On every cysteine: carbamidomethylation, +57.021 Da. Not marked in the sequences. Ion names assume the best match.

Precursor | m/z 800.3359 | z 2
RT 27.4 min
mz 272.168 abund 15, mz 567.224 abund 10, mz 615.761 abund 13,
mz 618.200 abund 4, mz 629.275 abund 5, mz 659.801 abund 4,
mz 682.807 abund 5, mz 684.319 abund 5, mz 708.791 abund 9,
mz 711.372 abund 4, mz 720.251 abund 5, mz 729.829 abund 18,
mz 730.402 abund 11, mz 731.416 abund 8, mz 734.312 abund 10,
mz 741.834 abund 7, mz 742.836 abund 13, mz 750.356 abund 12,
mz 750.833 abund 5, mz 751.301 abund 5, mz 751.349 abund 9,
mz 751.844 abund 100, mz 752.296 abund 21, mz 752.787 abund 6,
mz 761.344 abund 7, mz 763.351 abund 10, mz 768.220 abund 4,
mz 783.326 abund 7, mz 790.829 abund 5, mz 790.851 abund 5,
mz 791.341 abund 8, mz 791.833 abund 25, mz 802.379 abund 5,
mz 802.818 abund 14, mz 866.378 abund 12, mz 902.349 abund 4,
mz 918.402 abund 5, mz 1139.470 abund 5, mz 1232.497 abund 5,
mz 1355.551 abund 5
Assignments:
567.224	y4
866.378	y7
1139.470	y10
1355.551	y12
734.312	b7
711.372	y6-H3PO4
902.349	b9-H2O
751.349	parent-H3PO4^2
791.341	parent-H2O^2
791.833	parent-NH3^2
First choice: LMSESGEGEIS[+79.9663]PQR (80%)

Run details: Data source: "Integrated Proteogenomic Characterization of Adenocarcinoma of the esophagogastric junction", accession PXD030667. This one is from Homo sapiens. Enzyme used for proteolysis: trypsin. Measurements were performed with autoflex as the instrument.